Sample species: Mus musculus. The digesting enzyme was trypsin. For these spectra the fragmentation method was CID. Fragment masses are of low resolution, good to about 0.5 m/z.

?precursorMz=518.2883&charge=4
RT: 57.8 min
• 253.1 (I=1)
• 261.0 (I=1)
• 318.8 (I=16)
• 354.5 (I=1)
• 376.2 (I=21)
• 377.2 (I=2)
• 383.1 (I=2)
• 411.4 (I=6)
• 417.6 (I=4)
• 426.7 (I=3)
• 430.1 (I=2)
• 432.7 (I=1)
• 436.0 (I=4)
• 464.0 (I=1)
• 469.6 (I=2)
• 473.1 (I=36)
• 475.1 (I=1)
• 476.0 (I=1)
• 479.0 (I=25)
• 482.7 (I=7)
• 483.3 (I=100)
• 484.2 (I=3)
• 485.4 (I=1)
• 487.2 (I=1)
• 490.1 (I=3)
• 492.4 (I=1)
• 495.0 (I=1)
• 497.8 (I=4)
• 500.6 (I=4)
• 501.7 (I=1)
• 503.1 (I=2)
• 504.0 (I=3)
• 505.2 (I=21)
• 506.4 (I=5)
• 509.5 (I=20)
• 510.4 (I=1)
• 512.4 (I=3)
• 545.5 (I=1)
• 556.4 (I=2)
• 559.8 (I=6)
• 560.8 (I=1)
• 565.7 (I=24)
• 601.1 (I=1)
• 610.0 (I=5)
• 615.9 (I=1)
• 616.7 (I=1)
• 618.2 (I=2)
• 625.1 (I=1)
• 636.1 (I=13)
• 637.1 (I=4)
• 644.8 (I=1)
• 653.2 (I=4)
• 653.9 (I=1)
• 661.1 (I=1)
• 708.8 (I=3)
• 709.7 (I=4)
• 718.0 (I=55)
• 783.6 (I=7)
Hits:
  [+229.1629]-DHLLIPVSNSEMEK[+229.1629], probability 0.99
Mods: a TMT 6/10/11-plex tag on the N-terminus and a TMT 6/10/11-plex tag on K14; Elemental formula: C85[13C]8H154N20[15N]2O28S; Calculated monoisotopic mass: 2069.1233 Da; Precursor error: +0.4 ppm; Matched intensity: 39%; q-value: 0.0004; Protein: N(G),N(G)-dimethylarginine dimethylaminohydrolase 1 (Ddah1, Q9CWS0); Location: 254-267
Fragment ions: 318.8 is y3++, 376.2 is y1, 377.2 is y1 isotope, 426.7 is y5++, 505.2 is y2, 506.4 is y2 isotope, 509.5 is b7++, 610.0 is b9++, 636.1 is y3, 637.1 is y3 isotope, 653.2 is b10++, 718.0 is b11++, 783.6 is b12++